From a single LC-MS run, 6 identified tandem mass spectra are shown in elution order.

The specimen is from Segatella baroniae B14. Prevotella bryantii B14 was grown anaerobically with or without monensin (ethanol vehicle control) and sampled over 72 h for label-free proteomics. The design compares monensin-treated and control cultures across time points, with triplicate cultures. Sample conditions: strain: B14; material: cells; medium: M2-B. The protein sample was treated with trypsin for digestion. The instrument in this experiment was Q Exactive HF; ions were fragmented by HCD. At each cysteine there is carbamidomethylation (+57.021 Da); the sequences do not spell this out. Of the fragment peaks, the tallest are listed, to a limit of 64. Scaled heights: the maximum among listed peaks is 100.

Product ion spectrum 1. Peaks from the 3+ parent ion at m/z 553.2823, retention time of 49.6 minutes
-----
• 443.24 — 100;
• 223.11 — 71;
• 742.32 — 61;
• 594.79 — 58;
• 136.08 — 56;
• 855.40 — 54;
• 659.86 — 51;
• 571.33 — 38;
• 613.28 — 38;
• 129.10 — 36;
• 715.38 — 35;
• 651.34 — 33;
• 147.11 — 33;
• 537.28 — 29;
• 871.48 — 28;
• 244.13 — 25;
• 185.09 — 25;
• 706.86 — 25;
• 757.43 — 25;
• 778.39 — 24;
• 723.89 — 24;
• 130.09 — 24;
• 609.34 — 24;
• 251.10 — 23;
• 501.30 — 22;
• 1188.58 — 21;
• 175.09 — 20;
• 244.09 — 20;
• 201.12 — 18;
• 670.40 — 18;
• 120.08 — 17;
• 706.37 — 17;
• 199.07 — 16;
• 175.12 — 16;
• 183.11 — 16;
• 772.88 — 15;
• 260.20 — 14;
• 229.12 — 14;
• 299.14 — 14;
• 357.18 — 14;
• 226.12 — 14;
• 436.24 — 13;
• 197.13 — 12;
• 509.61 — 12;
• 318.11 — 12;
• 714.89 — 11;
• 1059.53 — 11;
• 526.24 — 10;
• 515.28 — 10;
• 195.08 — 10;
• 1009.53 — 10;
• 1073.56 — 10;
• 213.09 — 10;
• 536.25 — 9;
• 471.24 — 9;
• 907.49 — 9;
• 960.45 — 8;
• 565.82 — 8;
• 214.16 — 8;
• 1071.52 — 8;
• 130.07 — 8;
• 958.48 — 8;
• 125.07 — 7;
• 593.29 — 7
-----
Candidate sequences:
- LDQIDW[+15.9949]NSVKPNGR	0.90
Matched peaks:
mz,ion
175.12,y1
201.12,a2
229.12,b2
357.18,b3
436.24,y8^2
443.24,y4
537.28,y9^2
571.33,y5
594.79,y10^2
651.34,y11^2
670.40,y6
706.86,y12-NH3^2
757.43,y7
772.88,y13^2
871.48,y8
1073.56,y9
1188.58,y10

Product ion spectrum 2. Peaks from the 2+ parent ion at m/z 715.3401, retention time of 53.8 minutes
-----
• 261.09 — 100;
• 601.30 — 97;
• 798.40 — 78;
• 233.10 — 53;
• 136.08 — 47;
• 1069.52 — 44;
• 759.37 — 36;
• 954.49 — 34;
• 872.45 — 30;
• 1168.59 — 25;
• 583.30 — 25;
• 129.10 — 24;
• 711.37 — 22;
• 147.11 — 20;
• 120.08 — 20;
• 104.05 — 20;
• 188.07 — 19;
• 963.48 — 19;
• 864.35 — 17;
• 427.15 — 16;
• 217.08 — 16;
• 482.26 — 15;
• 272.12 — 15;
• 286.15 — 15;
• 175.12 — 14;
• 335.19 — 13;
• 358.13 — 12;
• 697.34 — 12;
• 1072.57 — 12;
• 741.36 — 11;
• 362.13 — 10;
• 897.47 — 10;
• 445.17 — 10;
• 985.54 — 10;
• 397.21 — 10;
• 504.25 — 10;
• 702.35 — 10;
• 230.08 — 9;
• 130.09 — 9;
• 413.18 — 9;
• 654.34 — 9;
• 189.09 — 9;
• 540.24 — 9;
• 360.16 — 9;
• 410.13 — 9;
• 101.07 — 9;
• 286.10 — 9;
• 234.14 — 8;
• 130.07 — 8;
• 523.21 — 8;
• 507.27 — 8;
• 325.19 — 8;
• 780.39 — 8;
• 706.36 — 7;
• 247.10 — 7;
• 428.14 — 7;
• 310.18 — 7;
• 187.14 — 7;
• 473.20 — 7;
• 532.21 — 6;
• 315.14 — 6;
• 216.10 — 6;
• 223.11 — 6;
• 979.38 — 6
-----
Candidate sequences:
- MEVDGVSGATFTSK isolated at M+1	0.99
Matched peaks:
mz,ion
104.05,M immonium
120.08,F immonium
129.10,y1-H2O
130.09,y1-NH3
147.11,y1
189.09,int(TS)
216.10,int(SGA)
233.10,a2
234.14,y2
261.09,b2
272.12,int(VDG)
335.19,y3
360.16,b3
482.26,y4
532.21,b5
583.30,y5
654.34,y6
711.37,y7
780.39,y8-H2O
798.40,y8
897.47,y9
954.49,y10
1069.52,y11
1168.59,y12

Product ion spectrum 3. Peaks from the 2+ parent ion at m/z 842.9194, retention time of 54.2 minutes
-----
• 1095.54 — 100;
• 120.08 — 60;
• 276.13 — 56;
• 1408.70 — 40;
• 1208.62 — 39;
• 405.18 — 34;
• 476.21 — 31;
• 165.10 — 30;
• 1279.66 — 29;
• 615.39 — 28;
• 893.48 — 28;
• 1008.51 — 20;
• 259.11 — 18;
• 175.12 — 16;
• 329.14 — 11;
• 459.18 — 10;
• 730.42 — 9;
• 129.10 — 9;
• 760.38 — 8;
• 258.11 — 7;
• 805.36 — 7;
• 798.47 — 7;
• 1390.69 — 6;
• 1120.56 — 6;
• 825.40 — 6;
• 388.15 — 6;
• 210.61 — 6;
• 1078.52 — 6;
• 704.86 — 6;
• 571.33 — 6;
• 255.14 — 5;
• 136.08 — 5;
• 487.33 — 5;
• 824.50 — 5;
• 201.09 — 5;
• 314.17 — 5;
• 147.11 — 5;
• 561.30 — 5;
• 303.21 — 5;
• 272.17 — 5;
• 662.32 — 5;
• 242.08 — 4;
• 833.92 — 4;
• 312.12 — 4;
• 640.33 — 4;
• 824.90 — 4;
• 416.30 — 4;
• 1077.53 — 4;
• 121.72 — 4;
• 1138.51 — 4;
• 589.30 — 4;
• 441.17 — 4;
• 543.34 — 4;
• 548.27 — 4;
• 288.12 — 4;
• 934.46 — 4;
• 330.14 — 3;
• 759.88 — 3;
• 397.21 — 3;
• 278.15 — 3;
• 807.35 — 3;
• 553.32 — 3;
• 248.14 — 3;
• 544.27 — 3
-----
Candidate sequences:
- FQEAISDYDQALKR isolated at M+1	0.99
Matched peaks:
mz,ion
120.08,F immonium
136.08,Y immonium
175.12,y1
201.09,int(EA)
248.14,a2
258.11,int(QE)
259.11,b2-NH3
276.13,b2
303.21,y2
314.17,int(EAI)
329.14,int(QEA)
388.15,b3-NH3
405.18,b3
416.30,y3
459.18,b4-NH3
476.21,b4
487.33,y4
548.27,y9^2
561.30,a5
589.30,b5
615.39,y5
640.33,y11^2
704.86,y12^2
730.42,y6
759.88,y13-H2O^2
760.38,y13-NH3^2
893.48,y7
1008.51,y8
1077.53,y9-H2O
1078.52,y9-NH3
1095.54,y9
1208.62,y10
1279.66,y11
1390.69,y12-H2O
1408.70,y12

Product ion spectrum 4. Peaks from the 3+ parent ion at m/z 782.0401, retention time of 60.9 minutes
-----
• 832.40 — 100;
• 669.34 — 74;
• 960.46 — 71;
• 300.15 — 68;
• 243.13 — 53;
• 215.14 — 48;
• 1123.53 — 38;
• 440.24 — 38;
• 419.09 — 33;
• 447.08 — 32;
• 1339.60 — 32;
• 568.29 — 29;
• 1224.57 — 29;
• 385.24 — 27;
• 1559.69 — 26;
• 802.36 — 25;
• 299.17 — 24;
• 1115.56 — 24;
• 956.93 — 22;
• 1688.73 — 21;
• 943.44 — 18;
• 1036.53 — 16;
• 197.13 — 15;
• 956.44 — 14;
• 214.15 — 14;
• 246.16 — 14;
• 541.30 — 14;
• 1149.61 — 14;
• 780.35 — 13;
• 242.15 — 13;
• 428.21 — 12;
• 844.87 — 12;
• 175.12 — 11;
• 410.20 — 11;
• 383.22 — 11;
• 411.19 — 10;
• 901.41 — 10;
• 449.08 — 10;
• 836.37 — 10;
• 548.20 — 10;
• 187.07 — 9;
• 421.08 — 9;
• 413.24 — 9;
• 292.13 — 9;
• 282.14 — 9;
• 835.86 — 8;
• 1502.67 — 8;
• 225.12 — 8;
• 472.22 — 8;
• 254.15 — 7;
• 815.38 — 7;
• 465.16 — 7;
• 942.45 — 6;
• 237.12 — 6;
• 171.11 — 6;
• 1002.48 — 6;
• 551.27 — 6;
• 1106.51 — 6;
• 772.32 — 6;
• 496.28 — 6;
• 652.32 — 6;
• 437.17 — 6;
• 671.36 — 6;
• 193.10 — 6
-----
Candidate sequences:
- LEGIQIEGYDTYQYTQGHAR isolated at M+2	0.99
Matched peaks:
mz,ion
171.11,int(GI)
175.12,y1
187.07,int(EG)
214.15,int(IQ-CO)
215.14,a2
225.12,b2-H2O
242.15,int(IQ)
243.13,b2
246.16,y2
282.14,b3-H2O
292.13,int(YQ)
299.17,int(GIQ)
300.15,b3
383.22,y3
385.24,a4
413.24,b4
428.21,int(EGIQ)
437.17,int(GYDT)
440.24,y4
465.16,int(EGYD)
472.22,y8-NH3^2
541.30,b5
551.27,y5-NH3
568.29,y5
652.32,y6-NH3
669.34,y6
780.35,y13^2
815.38,y7-NH3
832.40,y7
835.86,y14-H2O^2
836.37,y14-H2O^2 13C
844.87,y14^2
901.41,y15^2
942.45,y8-H2O
943.44,y8-NH3
956.44,y16-H2O^2
956.93,y16-NH3^2
960.46,y8
1106.51,y9-NH3
1123.53,y9
1224.57,y10
1339.60,y11
1502.67,y12
1559.69,y13
1688.73,y14

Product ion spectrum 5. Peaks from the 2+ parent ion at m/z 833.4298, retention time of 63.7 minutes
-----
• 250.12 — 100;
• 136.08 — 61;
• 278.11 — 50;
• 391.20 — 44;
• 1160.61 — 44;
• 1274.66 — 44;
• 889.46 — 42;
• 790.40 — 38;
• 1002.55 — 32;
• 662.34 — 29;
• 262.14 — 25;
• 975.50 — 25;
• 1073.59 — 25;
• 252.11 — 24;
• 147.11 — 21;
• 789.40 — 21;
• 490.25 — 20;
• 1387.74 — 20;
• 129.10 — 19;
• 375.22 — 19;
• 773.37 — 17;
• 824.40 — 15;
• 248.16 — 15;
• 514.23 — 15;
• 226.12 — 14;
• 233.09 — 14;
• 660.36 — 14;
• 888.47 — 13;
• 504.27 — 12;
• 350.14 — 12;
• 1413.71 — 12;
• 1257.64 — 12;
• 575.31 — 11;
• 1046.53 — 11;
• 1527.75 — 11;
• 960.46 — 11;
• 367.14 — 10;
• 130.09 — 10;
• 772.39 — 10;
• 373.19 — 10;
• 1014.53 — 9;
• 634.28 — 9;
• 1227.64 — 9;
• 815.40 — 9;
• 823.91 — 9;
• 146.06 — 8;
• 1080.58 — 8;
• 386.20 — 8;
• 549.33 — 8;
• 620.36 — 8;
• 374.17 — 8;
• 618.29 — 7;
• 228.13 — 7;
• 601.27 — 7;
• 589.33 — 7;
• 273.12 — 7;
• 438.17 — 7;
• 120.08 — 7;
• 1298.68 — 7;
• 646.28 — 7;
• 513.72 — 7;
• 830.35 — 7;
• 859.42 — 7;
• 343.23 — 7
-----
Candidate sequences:
- NYLNSALVQSAEIDK isolated at M+1	0.99
Matched peaks:
mz,ion
129.10,y1-H2O
130.09,y1-NH3
136.08,Y immonium
147.11,y1
228.13,int(LN)
250.12,a2
262.14,y2
273.12,int(NSA)
278.11,b2
373.19,b3-H2O
374.17,b3-NH3
375.22,y3
386.20,int(LNSA)
391.20,b3
504.27,y4
646.28,b6-NH3
662.34,y6
772.39,y7-H2O
773.37,y7-NH3
790.40,y7
889.46,y8
1002.55,y9
1073.59,y10
1160.61,y11
1257.64,y12-NH3
1274.66,y12
1387.74,y13

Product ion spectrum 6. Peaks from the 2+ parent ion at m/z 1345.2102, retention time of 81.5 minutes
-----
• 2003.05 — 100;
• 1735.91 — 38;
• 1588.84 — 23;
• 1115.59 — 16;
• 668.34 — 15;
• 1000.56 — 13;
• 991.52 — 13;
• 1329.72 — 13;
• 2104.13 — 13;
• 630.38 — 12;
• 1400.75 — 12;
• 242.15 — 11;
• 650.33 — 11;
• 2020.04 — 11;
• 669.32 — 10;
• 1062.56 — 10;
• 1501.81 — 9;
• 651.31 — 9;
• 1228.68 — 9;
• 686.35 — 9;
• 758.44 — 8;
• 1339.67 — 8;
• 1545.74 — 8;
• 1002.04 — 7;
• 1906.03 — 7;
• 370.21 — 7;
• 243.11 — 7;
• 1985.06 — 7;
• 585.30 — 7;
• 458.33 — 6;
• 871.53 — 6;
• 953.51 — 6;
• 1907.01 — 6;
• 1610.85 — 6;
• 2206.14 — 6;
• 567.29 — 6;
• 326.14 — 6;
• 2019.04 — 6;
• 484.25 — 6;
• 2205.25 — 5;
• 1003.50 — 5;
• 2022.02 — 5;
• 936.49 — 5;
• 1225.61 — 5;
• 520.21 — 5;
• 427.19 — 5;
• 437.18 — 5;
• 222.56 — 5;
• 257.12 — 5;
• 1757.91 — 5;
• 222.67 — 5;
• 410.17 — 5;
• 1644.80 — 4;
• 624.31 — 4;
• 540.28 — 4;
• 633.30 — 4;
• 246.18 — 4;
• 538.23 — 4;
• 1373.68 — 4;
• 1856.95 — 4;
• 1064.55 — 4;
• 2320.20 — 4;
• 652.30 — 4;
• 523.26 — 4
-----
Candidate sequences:
- LQQNTTPGIFSTATLDELQGDVIVK isolated at M+1	0.99
Matched peaks:
mz,ion
242.15,b2
243.11,int(QN)
246.18,y2
257.12,int(QQ)
370.21,b3
458.33,y4
484.25,b4
567.29,b5-H2O
585.30,b5
630.38,y6
668.34,b6-H2O
669.32,b6-NH3
686.35,b6
758.44,y7
871.53,y8
936.49,b9-NH3
953.51,b9
1000.56,y9
1002.04,y19^2
1115.59,y10
1228.68,y11
1329.72,y12
1400.75,y13
1501.81,y14
1588.84,y15
1735.91,y16
1906.03,y18
1985.06,y19-H2O
2003.05,y19
2104.13,y20